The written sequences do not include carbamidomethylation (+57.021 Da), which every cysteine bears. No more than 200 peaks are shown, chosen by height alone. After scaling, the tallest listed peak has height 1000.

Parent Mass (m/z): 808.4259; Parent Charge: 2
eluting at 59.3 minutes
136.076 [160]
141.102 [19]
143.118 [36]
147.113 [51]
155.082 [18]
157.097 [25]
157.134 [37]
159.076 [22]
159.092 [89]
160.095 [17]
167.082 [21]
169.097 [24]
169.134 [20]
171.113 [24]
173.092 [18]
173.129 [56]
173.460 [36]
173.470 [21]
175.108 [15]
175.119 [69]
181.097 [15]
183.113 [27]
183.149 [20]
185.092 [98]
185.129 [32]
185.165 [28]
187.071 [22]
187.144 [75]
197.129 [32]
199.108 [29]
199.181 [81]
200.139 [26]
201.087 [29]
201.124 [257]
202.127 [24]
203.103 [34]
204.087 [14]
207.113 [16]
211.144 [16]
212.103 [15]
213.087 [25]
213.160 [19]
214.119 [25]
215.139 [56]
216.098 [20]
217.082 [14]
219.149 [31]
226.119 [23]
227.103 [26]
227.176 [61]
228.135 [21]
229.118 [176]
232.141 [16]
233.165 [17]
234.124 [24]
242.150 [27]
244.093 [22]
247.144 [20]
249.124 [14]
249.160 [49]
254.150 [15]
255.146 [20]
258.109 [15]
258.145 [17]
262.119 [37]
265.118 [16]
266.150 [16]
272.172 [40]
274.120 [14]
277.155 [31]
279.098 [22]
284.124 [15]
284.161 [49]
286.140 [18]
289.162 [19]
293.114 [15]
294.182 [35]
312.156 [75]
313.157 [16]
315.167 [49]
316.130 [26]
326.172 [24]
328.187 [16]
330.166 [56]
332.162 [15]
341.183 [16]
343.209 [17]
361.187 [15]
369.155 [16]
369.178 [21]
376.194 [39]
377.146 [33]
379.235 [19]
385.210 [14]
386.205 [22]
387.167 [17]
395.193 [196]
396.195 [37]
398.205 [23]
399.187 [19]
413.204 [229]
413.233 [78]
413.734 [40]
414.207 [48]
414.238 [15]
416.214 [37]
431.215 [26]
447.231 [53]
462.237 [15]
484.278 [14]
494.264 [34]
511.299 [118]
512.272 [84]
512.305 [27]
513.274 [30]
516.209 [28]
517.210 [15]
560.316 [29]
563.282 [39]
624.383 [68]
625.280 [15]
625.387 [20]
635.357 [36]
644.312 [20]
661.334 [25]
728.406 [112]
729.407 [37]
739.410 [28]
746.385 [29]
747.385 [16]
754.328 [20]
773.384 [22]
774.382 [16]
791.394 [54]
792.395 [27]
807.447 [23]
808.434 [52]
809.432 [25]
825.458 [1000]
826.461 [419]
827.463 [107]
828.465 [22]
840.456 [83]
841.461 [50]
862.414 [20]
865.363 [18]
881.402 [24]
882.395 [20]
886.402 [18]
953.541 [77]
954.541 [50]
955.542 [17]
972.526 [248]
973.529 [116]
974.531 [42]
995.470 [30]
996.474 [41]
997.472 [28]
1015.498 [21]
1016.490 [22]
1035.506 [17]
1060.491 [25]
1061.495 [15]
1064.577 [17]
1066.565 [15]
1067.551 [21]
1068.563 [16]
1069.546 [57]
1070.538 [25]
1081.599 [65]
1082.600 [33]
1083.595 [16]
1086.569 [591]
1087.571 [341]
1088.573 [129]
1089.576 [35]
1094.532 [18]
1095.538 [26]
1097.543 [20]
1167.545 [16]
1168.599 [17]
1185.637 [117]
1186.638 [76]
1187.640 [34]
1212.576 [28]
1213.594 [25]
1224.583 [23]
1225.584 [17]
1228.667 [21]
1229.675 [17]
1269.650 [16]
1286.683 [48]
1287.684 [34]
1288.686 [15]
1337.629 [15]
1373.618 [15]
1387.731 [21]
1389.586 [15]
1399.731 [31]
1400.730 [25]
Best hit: DITTVNFPPALASGGR (very high, 99%)
Elemental formula: C71H114N20O23
Precursor mass error: +0.4 ppm
Share of listed intensity explained: 60%
Bonds covered: 13 of 15
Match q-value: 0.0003
Precursor neutral mass: 1614.837 Da
Assigned peaks:
- y1, 175.119
- y2, 232.141
- y3, 289.162
- y4, 376.194
- y5, 447.231
- y6, 560.316
- y8, 728.406
- y9, 825.458
- y9^2+, 413.233
- y10, 972.526
- y11, 1086.569
- y12, 1185.637
- y13, 1286.683
- y14, 1387.731
- b2, 229.118
- b3, 330.166
- b4, 431.215
- b7, 791.394
- y11-NH3, 1069.546
- y13-NH3, 1269.650
- b3-H2O, 312.156
- b4-H2O, 413.204
- b5-H2O, 512.272
- b7-H2O, 773.384
- a2, 201.124
- int(PA-CO), 141.102
- int(AL-CO), 157.134
- int(AS), 159.076
- int(PA), 169.097
- int(TT-CO), 175.108
- int(TT-H2O), 185.092
- int(AL), 185.129
- int(IT-CO), 187.144
- int(IT-H2O), 197.129
- int(TT), 203.103
- int(VN), 214.119
- int(IT), 215.139
- int(ASG), 216.098
- int(NF-CO), 234.124
- int(NF), 262.119
- int(PPA), 266.150
- int(TVN), 315.167
- int(VNF), 361.187
- int(PPAL), 379.235
- int(TTVN), 416.214
- int(TVNF), 462.237
- a2 M+1, 202.127
- b3-H2O M+1, 313.157
- y9^2+ M+1, 413.734
- b4-H2O M+1, 414.207
- y9^2+ M+2, 414.238
- b5-H2O M+1, 513.274
- y8 M+1, 729.407
- b7-H2O M+1, 774.382
- b7 M+1, 792.395
- y9 M+1, 826.461
- y9 M+2, 827.463
- y9 M+3, 828.465
- y10 M+1, 973.529
- y10 M+2, 974.531
- y11 M+1, 1087.571
- y11 M+2, 1088.573
- y11 M+3, 1089.576
- y12 M+1, 1186.638
- y12 M+2, 1187.640
- y13 M+1, 1287.684
- y13 M+2, 1288.686

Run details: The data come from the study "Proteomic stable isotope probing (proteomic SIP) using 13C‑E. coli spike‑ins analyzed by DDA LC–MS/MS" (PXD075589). Sample conditions: organism: mouse gut microbiome with Escherichia coli spike-in; material: feces peptides spiked with E. coli peptides; treatment: 13C-labeled E. coli peptide spike-in; dose: 2 atom% 13C. The proteins had been digested by trypsin. Which instrument and fragmentation? Orbitrap Fusion and HCD.